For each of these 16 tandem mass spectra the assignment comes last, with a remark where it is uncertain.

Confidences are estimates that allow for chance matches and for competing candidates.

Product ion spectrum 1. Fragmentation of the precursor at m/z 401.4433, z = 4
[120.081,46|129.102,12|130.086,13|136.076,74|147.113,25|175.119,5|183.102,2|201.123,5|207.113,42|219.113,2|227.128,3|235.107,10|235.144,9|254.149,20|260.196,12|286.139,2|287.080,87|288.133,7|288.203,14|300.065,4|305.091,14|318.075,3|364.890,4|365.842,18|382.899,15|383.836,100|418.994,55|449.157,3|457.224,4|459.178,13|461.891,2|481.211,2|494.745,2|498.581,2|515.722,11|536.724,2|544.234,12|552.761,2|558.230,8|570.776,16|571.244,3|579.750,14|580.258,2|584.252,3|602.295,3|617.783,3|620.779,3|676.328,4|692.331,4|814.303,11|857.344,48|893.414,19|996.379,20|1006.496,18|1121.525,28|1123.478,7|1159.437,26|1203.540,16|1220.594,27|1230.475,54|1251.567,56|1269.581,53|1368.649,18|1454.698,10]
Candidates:
#1 AYVEANQMLGDLIK, carrying a calcium ion in place of two protons (+37.947 Da) at an undetermined site	40%
#2 another sequence or form	60%
Identified fragments: {"y1": 147.113, "y2": 260.196, "y11": 1269.581, "y12": 1368.649, "b2": 235.107, "b7": 814.303, "b11": 1230.475, "y1-H2O": 129.102, "y1-NH3": 130.086, "y11-H2O": 1251.567, "a2": 207.113, "LGD internal": 286.139, "Imm-Y": 136.076}

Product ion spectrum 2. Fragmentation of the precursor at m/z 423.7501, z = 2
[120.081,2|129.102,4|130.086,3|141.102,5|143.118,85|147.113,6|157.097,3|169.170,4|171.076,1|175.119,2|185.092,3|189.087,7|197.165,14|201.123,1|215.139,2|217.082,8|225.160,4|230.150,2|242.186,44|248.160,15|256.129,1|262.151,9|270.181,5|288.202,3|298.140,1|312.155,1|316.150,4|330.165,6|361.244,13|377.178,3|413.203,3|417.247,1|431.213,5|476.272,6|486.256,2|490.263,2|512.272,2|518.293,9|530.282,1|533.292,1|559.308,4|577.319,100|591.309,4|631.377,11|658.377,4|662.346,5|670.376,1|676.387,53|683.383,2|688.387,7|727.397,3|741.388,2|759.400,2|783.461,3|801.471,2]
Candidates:
#1 [Carbamidomethyl]-LVTDLTK	85%
#2 another sequence or form	15%
Identified fragments: {"y1": 147.113, "y2": 248.160, "y3": 361.244, "y4": 476.272, "y5": 577.319, "y6": 676.387, "b2": 270.181, "b4": 486.256, "y1-H2O": 129.102, "y1-NH3": 130.086, "y2-H2O": 230.150, "y5-H2O": 559.308, "y6-H2O": 658.377, "a1": 143.118, "a2": 242.186, "TD-CO internal": 189.087, "VT internal": 201.123, "LT internal": 215.139, "TD internal": 217.082, "VTD-H2O internal": 298.140, "TDL-H2O internal": 312.155, "VTD internal": 316.150, "TDL internal": 330.165, "TDLT internal": 431.213}

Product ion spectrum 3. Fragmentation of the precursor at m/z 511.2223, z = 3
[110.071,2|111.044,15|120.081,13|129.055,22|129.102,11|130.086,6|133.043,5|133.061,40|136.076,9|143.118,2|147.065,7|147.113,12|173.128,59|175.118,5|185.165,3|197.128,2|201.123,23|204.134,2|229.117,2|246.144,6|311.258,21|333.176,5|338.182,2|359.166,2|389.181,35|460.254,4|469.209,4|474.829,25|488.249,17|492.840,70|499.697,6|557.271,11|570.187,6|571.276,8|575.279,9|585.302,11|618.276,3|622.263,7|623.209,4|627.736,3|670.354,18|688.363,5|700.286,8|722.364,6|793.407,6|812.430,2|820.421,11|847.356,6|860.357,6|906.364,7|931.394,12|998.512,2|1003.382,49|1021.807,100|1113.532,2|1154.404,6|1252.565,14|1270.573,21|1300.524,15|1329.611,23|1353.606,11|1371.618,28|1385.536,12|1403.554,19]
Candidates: unknown

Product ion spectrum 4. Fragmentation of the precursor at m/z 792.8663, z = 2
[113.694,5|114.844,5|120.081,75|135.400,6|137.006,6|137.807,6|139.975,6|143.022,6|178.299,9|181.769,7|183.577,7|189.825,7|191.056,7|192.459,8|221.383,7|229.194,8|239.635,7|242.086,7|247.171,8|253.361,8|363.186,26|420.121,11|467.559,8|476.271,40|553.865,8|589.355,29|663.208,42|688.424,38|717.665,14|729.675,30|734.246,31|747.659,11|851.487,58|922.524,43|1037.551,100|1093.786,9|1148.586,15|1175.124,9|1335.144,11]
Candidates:
#1 C[Carbamidomethyl]EFQ[Ammonia-loss]DAYVLLSEK	65%
#2 another sequence or form	35%
Identified fragments: {"y3": 363.186, "y4": 476.271, "y5": 589.355, "y6": 688.424, "y7": 851.487, "y8": 922.524, "y9": 1037.551, "y10": 1148.586, "b5": 663.208, "b6": 734.246, "Imm-F": 120.081}

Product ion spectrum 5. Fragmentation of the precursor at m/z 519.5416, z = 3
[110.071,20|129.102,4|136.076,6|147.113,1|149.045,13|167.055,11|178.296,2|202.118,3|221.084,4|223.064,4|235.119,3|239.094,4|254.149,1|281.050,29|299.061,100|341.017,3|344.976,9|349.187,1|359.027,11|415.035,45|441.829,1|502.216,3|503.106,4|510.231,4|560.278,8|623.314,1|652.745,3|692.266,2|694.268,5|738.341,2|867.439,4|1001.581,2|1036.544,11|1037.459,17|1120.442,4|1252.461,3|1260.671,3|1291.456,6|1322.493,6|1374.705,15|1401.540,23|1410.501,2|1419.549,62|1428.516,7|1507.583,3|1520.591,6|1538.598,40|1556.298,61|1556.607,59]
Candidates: unassigned

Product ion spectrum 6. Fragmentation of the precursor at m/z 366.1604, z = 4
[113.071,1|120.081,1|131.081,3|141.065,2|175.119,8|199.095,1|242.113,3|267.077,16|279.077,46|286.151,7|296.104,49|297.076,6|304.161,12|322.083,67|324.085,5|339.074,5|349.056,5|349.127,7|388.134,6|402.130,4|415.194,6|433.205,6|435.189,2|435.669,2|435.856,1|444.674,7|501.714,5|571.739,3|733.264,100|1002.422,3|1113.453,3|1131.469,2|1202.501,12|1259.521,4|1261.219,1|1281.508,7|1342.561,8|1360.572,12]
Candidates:
#1 TGTAEMSSILEER with a calcium ion in place of two protons (+37.947 Da); the site is not settled	90%
Identified fragments: {"y1": 175.119, "y2": 304.161, "y8": 1002.422, "y8++": 501.714, "y9": 1131.469, "y10": 1202.501, "y12": 1360.572, "y2-H2O": 286.151, "y9-H2O": 1113.453, "y12-H2O": 1342.561, "b2-H2O": 141.065, "b3-H2O": 242.113, "a2": 131.081}

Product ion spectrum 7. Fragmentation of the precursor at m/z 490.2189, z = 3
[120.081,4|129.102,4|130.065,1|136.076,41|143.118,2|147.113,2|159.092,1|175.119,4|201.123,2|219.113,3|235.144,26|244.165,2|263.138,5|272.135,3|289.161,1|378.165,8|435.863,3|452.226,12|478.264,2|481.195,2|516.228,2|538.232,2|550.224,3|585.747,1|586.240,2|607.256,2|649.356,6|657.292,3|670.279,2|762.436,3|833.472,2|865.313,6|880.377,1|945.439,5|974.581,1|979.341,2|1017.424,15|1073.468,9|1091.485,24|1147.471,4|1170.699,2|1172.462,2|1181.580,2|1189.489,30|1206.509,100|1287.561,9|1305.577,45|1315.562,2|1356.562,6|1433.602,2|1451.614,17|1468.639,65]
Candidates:
#1 YVDILPYDYNR + a calcium ion in place of two protons (+37.947 Da) (site open)	90%
Identified fragments: {"y1": 175.119, "y2": 289.161, "y3": 452.226, "y6": 865.313, "y8": 1091.485, "y9": 1206.509, "y10": 1305.577, "y10+++": 435.863, "b2": 263.138, "b3": 378.165, "b8": 1017.424, "y2-NH3": 272.135, "y7-NH3++": 481.195, "y8-H2O": 1073.468, "y9-NH3": 1189.489, "y10-H2O": 1287.561, "a2": 235.144, "prec": 1468.639, "Imm-Y": 136.076}

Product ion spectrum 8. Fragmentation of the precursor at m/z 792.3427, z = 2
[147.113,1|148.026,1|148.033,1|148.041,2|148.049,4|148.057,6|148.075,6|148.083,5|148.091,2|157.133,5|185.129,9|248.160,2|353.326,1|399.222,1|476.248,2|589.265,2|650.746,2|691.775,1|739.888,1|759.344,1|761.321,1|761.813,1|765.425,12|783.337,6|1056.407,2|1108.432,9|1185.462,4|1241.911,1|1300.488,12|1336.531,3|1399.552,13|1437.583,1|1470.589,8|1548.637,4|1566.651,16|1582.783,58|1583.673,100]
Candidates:
#1 LAVDEEENADNNTK with a sodium ion in place of a proton (+21.982 Da) (unlocalised)	90%
Identified fragments: {"y1": 147.113, "y2": 248.160, "y4": 476.248, "y9": 1056.407, "y10": 1185.462, "y11": 1300.488, "y11++": 650.746, "y12": 1399.552, "y13": 1470.589, "b2": 185.129, "b4": 399.222, "b10": 1108.432, "b12": 1336.531, "b13": 1437.583, "y12-NH3++": 691.775, "a2": 157.133, "prec-H2O++": 783.337, "prec": 1583.673}

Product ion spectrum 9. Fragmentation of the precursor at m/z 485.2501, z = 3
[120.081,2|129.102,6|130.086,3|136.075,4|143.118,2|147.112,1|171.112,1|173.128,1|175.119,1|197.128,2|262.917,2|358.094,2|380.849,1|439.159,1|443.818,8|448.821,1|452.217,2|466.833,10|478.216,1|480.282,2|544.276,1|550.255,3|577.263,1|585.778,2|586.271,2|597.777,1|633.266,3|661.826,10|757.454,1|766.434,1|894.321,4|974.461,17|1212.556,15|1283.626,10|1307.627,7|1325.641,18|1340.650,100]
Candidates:
#1 LGLAPQIQDLYGK + a calcium ion in place of two protons (+37.947 Da) (site open)	90%
Identified fragments: {"y1": 147.112, "y4": 480.282, "y9++": 550.255, "y10++": 585.778, "y11": 1283.626, "y12": 1340.650, "b2": 171.112, "b9": 974.461, "b12": 1307.627, "y1-H2O": 129.102, "y1-NH3": 130.086, "y10-NH3++": 577.263, "y12-H2O++": 661.826, "a2": 143.118, "Imm-Y": 136.075}

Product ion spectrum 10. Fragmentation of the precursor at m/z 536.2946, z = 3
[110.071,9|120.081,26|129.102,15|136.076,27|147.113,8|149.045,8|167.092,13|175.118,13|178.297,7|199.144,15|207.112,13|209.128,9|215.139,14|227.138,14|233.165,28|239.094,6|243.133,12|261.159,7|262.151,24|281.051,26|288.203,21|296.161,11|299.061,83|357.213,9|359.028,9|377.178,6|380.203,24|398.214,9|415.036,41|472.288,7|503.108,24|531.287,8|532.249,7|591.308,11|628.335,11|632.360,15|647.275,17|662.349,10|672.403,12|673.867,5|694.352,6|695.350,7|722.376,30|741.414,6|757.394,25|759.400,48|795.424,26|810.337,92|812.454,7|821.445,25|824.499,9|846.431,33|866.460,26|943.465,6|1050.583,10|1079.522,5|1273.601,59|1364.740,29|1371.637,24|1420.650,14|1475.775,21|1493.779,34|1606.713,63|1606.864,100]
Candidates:
#1 LEEK[Carbamidomethyl]ALAYDKLEK	40%
#2 LEE[Carbamidomethyl]KALAYDKLEK	30%
#3 another sequence or form	30%
Identified fragments, assuming the first: {"y1": 147.113, "y5": 632.360, "y6": 795.424, "y6++": 398.214, "y7": 866.460, "y9": 1050.583, "y11": 1364.740, "y12": 1493.779, "b2": 243.133, "b5": 628.335, "b6": 741.414, "b7": 812.454, "y1-H2O": 129.102, "y11-H2O++": 673.867, "y12-H2O": 1475.775, "b12-NH3++": 722.376, "a2": 215.139, "prec": 1606.864, "DKL internal": 357.213, "Imm-Y": 136.076}

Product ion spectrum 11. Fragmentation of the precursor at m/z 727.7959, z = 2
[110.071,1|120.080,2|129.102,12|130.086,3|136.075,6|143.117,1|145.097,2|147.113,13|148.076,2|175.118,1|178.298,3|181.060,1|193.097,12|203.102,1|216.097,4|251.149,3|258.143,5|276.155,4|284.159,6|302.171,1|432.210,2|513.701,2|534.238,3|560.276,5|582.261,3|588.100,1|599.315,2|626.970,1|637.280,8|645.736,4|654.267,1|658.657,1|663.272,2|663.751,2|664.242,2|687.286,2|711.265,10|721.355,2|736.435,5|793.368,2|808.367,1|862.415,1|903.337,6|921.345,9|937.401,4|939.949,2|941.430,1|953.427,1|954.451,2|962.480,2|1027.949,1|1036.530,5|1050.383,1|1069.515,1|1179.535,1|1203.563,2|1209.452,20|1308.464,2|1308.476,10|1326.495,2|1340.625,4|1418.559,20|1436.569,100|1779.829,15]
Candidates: unidentified

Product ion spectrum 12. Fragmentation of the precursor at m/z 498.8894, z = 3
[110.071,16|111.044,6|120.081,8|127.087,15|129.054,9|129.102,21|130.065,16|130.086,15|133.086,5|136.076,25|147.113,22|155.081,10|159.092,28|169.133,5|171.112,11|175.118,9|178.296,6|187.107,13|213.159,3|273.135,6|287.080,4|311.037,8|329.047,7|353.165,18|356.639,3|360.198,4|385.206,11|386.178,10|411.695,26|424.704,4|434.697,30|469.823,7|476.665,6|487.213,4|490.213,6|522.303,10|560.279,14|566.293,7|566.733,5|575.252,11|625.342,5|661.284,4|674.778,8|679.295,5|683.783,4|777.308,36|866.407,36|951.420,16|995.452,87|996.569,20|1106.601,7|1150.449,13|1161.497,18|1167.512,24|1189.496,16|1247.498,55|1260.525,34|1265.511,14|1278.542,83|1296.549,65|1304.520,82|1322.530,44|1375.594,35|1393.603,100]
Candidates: unknown

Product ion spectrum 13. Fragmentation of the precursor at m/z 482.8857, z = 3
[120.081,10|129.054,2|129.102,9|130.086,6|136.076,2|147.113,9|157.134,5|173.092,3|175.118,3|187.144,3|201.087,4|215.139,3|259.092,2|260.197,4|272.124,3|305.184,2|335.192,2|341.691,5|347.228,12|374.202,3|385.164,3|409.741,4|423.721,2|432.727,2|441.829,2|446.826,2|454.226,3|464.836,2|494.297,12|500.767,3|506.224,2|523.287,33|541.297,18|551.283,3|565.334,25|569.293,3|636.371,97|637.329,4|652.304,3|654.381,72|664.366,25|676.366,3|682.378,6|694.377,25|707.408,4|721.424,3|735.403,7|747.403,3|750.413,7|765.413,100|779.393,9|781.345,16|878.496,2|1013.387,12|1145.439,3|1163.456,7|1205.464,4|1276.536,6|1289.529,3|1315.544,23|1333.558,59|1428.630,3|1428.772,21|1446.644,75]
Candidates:
#1 IGIFGQDEDVTSK with a calcium ion in place of two protons (+37.947 Da); the site is not settled	90%
Identified fragments: {"y1": 147.113, "y3": 335.192, "y10": 1163.456, "y11": 1276.536, "y12": 1333.558, "b9": 1013.387, "y1-H2O": 129.102, "y1-NH3": 130.086, "y10-H2O": 1145.439, "y12-H2O": 1315.544, "prec": 1446.644, "Imm-F": 120.081}

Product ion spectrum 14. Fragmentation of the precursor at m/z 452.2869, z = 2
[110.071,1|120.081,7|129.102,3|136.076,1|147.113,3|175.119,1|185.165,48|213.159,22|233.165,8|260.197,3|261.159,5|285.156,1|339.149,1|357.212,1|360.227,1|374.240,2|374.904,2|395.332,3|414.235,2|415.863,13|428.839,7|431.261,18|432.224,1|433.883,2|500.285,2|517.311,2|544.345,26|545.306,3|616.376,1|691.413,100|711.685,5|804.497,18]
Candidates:
#1 VLFLGNLK	99%
Identified fragments: {"y1": 147.113, "y2": 260.197, "y3": 374.240, "y4": 431.261, "y5": 544.345, "y6": 691.413, "y7": 804.497, "b2": 213.159, "b3": 360.227, "y1-H2O": 129.102, "y3-NH3": 357.212, "y4-NH3": 414.235, "a2": 185.165, "LF-CO internal": 233.165, "LF internal": 261.159, "LGN internal": 285.156, "FLGN internal": 432.224, "Imm-F": 120.081}

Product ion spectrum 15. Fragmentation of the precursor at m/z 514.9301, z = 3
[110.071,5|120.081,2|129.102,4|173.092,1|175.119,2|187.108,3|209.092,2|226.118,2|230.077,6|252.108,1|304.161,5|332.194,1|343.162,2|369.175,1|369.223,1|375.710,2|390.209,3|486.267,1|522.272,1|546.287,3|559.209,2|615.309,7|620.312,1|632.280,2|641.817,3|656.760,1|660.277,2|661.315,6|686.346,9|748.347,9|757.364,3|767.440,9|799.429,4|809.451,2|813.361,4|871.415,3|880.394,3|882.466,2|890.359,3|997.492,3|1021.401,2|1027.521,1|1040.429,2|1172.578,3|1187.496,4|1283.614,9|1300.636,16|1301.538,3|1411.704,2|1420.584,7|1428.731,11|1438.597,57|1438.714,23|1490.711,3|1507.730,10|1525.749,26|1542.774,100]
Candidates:
#1 [Carbamidomethyl]-ELQEVIQQQNEK	15%
#2 ELQEVIQQQNE[Carbamidomethyl]K	10%
#3 ELQE[Carbamidomethyl]VIQQQNEK	5%
#4 another sequence or form	70%
Identified fragments, assuming the first: {"y1-H2O": 129.102, "prec": 1542.774}

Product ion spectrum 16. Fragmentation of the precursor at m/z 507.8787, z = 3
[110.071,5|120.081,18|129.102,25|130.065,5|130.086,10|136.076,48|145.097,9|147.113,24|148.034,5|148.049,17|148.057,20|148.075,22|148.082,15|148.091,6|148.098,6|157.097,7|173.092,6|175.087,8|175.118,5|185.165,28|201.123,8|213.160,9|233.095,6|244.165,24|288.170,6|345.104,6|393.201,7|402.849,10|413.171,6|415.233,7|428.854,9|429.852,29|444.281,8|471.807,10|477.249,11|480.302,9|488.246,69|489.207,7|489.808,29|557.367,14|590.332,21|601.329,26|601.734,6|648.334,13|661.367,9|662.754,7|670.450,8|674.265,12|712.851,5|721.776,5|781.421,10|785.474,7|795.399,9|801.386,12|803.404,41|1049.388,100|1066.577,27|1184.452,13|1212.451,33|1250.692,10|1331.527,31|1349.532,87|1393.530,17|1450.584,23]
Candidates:
#1 ATFYGEQVDYYK with a calcium ion in place of two protons (+37.947 Da); the site is not settled	90%
Identified fragments: {"y1": 147.113, "y9++": 601.734, "y10": 1349.532, "y11": 1450.584, "b2": 173.092, "b9": 1049.388, "b10": 1212.451, "y1-H2O": 129.102, "y1-NH3": 130.086, "y9-H2O": 1184.452, "y10-H2O": 1331.527, "a2": 145.097, "Imm-F": 120.081, "Imm-Y": 136.076}

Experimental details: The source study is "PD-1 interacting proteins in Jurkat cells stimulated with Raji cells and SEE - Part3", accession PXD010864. Sample species: Homo sapiens. Affinity purification-mass spectrometry of Twin-Strep-tagged PD-1 expressed in Jurkat T cells to define the PD-1 interactome after contact with Raji B cells, with or without PD-L1 and the superantigen SEE. Cells were lysed before or 2 and 5 min after contact, with untagged PD-1 Jurkat cells as specificity controls, in three biological replicates. The runs here are peak lists from data-dependent runs used for spectral library building. Enzymatic digestion was performed using trypsin. The measurements were made on Orbitrap Fusion Lumos. Fragments with a clear isotope pattern were recalculated as singly charged ions.